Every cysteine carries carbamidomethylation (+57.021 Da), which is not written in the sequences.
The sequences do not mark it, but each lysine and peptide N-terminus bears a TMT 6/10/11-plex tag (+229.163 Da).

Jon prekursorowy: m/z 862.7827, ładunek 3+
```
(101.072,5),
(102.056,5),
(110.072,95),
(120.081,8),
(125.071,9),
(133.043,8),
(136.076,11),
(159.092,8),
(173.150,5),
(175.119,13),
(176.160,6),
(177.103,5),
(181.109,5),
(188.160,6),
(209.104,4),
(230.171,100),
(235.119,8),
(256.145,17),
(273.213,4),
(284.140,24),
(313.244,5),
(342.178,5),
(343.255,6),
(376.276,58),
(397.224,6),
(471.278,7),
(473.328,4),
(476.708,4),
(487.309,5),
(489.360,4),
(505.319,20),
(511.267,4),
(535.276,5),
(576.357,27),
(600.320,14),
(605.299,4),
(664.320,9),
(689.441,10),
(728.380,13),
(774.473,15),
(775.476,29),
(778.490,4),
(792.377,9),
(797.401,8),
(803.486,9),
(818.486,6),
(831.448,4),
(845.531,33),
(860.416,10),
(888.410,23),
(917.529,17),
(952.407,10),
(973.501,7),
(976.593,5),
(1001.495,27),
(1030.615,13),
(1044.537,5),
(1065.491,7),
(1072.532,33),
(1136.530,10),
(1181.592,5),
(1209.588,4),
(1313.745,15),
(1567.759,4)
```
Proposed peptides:
1. M(+15.99)SAEQCLAHPWLNNLAEK (confidence 0.99)
Modifications: oxidation on M1 | Error: +4.9 ppm | Cleavages seen: 14 of 17 | Protein match: Myosin light chain kinase 2, skeletal/cardiac muscle (Mylk2, Q8VCR8) | Residues: 546-563 | Organism: Mus musculus | Stretches of unproven order: M1-A3, P10-W11
Peaks accounted for:
```
(101.072,5) [imm Q],
(102.056,5) [imm E],
(110.072,95) [imm H],
(120.081,8) [?],
(125.071,9) [?],
(133.043,8) [imm C(cam)],
(136.076,11) [?],
(159.092,8) [imm W],
(173.150,5) [?],
(175.119,13) [?],
(176.160,6) [?],
(177.103,5) [?],
(181.109,5) [?],
(188.160,6) [?],
(209.104,4) [?],
(230.171,100) [cleaved tag],
(235.119,8) [?],
(256.145,17) [?],
(273.213,4) [?],
(284.140,24) [?],
(313.244,5) [?],
(342.178,5) [internal LNN],
(343.255,6) [?],
(376.276,58) [y(1)],
(397.224,6) [internal PWL],
(471.278,7) [b(3)-CH4SO],
(473.328,4) [?],
(476.708,4) [?],
(487.309,5) [y(2)-H2O],
(489.360,4) [?],
(505.319,20) [y(2)],
(511.267,4) [internal PWLN],
(535.276,5) [b(3)],
(576.357,27) [y(3)],
(600.320,14) [b(4)-CH4SO],
(605.299,4) [?],
(664.320,9) [b(4)],
(689.441,10) [y(4)],
(728.380,13) [b(5)-CH4SO],
(774.473,15) [?],
(775.476,29) [?],
(778.490,4) [?],
(792.377,9) [b(5)],
(797.401,8) [?],
(803.486,9) [y(5)],
(818.486,6) [?],
(831.448,4) [?],
(845.531,33) [?],
(860.416,10) [?],
(888.410,23) [b(6)-CH4SO],
(917.529,17) [y(6)],
(952.407,10) [b(6)],
(973.501,7) [?],
(976.593,5) [?],
(1001.495,27) [b(7)-CH4SO],
(1030.615,13) [y(7)],
(1044.537,5) [?],
(1065.491,7) [b(7)],
(1072.532,33) [b(8)-CH4SO],
(1136.530,10) [b(8)],
(1181.592,5) [?],
(1209.588,4) [b(9)-CH4SO],
(1313.745,15) [y(9)],
(1567.759,4) [?]
```

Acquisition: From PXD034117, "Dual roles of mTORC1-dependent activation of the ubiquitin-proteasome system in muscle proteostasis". Origin (species): Mus musculus. The sample: material: skeletal muscle. Enzyme used for proteolysis: trypsin. Analysis was carried out on Q Exactive HF.